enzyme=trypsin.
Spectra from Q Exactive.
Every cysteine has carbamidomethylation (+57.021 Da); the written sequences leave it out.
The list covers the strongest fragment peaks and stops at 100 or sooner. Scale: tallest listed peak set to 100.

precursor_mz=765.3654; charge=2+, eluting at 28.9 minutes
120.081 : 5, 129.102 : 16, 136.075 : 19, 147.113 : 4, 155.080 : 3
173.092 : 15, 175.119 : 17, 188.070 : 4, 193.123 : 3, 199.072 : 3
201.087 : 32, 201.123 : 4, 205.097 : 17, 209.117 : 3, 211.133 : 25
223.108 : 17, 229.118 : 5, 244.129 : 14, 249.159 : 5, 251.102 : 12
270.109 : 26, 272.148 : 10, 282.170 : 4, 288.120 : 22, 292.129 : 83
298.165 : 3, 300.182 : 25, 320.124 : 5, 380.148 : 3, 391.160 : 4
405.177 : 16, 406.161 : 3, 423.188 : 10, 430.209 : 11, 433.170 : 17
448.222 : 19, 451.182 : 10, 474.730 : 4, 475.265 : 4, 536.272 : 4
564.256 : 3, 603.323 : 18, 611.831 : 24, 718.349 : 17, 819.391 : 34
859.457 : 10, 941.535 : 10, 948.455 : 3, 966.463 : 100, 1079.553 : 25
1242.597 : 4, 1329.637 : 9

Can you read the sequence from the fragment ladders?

With m/z 765.3654 and charge 2+, the precursor has a neutral mass of 1528.716 Da.

y-ion series, C-terminus onward, starting at 19.018 (water plus a proton):
y1 175.119: +156.101 = R
y? 475.265: +300.146 = a stretch of undetermined residues
y? 603.323: +128.058 = Q
y? 718.349: +115.026 = D
y? 819.391: +101.042 = T
y? 966.463: +147.072 = F
y? 1079.553: +113.090 = L/I
y? 1242.597: +163.044 = Y
y? 1329.637: +87.040 = S
From the end of the y ladder to the whole peptide (MH+): 200.09 = a gap consistent with A + E

With a proton (1.007) as the starting point, the b ladder from the N-terminus reads:
b2 201.087: +200.080 = a gap consistent with A + E
b3 288.120: +87.033 = S
b4 451.182: +163.062 = Y
b5 564.256: +113.074 = L/I

What the steps support is <gap 200.080>SYLFTDQ<gap 300.146>R; they leave the rest open. Read L as L or I.

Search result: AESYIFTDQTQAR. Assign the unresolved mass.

Gap 200.080 -> AE (200.080)
Gap 300.146 -> TQA (300.143)
The whole peptide comes to 1528.716 Da, against 1528.716 measured.

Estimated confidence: 99%
Assignments:
120.08	imm F
136.08	imm Y
173.09	a2
175.12	y1
201.09	b2
223.11	int. SY-CO
251.10	int. SY
270.11	b3-H2O
288.12	b3
380.15	int. ESY
423.19	a4
433.17	b4-H2O
451.18	b4
474.73	y8-H2O(2+)
475.27	y4
536.27	a5
564.26	b5
603.32	y5
718.35	y6
819.39	y7
948.46	y8-H2O
966.46	y8
1079.55	y9
1242.60	y10
1329.64	y11